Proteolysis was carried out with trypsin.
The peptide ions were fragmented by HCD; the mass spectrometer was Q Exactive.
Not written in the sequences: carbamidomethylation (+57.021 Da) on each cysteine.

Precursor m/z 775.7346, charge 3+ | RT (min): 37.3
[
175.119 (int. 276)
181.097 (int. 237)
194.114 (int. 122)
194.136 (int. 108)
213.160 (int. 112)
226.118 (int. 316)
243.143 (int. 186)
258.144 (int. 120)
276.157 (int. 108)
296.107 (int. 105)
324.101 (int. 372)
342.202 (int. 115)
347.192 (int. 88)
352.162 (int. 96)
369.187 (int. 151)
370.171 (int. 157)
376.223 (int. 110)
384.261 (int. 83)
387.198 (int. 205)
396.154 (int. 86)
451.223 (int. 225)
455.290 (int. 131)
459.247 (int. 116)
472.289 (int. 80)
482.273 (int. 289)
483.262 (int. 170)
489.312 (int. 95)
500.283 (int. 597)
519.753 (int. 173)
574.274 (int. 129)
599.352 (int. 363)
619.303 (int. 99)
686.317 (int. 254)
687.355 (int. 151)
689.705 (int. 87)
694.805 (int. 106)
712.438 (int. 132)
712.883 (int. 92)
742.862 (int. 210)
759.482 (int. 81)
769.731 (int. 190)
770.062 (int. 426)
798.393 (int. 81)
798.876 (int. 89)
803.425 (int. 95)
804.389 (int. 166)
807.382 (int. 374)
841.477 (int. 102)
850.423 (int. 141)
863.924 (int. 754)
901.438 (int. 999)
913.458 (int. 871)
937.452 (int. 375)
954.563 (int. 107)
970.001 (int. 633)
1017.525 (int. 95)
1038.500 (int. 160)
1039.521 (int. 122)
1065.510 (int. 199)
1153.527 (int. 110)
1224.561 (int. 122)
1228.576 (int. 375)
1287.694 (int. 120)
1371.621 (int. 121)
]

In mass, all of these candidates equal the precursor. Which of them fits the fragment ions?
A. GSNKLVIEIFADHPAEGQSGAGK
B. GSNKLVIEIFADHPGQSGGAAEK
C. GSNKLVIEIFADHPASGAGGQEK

B, peptide GSNKLVIEIFADHPGQSGGAAEK. Totals of matched b and y ions: 22 for A, 25 for B and 23 for C.

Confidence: 0.99
Fragment assignments:
213.160  internal LV
243.143  internal NK
258.144  y2-H2O
276.157  y2
342.202  internal VIE
347.192  y3
369.187  b4-H2O
370.171  b4-NH3
387.198  b4
451.223  y10²⁺
455.290  internal LVIE
472.289  a5
482.273  b5-H2O
500.283  b5
519.753  y11²⁺
599.352  b6
619.303  y7
686.317  y14²⁺
689.705  y20³⁺
712.438  b7
712.883  b13²⁺
742.862  y15²⁺
769.731  parent-H2O³⁺
770.062  parent-NH3³⁺
798.876  y16-NH3²⁺
804.389  y9
807.382  y16²⁺
841.477  b8
863.924  y17²⁺
901.438  y10
913.458  y18²⁺
954.563  b9
970.001  y19²⁺
1038.500  y11
1153.527  y12
1224.561  y13
1287.694  b12
1371.621  y14
Probable second peptide in the scan: YCYQSYIDFHR/2 at m/z 776.34, with y1 175.119, b2 324.101, y3 459.247, y4 574.274, y5 687.355, y6 850.423, y7 937.452, y8 1065.510, y9 1228.576